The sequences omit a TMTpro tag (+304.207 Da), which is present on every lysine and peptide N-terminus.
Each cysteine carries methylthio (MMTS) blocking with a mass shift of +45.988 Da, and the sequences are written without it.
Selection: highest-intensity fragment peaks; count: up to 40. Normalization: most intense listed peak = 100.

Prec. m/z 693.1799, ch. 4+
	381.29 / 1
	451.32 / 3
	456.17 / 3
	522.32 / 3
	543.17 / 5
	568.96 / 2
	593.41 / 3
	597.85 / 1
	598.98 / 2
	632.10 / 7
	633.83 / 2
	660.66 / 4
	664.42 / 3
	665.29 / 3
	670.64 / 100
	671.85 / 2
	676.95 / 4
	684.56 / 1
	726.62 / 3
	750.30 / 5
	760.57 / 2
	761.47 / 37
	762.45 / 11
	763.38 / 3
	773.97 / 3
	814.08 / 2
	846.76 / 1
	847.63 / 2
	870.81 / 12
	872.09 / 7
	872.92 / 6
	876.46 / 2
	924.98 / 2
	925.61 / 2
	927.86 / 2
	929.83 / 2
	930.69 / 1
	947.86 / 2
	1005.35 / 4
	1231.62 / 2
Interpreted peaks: 451.32 = y1, 522.32 = y2, 593.41 = y3, 664.42 = y4, 761.47 = y5, 876.46 = y6, 814.08 = b7++, 1005.35 = b11++, 670.64 = b11+++, 762.45 = y5 isotope
Best hit: KSSPSVKPAVDPAAAK
Chance of being right: 0.99
Alternatives: none in contention
Mods: only the fixed ones
Elemental formula: C100[13C]28H217N23[15N]8O34
Matched intensity: 64%
Bond coverage: 7 of 15
Source protein: Anamorsin (CIAPIN1, Q6FI81)
Residues: 181-196

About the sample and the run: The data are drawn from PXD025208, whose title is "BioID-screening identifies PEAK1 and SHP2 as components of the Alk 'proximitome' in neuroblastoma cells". The sample was sourced from Homo sapiens. Recorded for this sample: strain: neuroblastoma cell line expressing inducible ALK-BirA*; material: cells; extract: streptavidin pull-down of biotinylated proteins. Digestion was done with trypsin. Data were collected with CID fragmentation on Orbitrap Fusion Lumos. The fragment scans are low resolution (about ±0.5 m/z).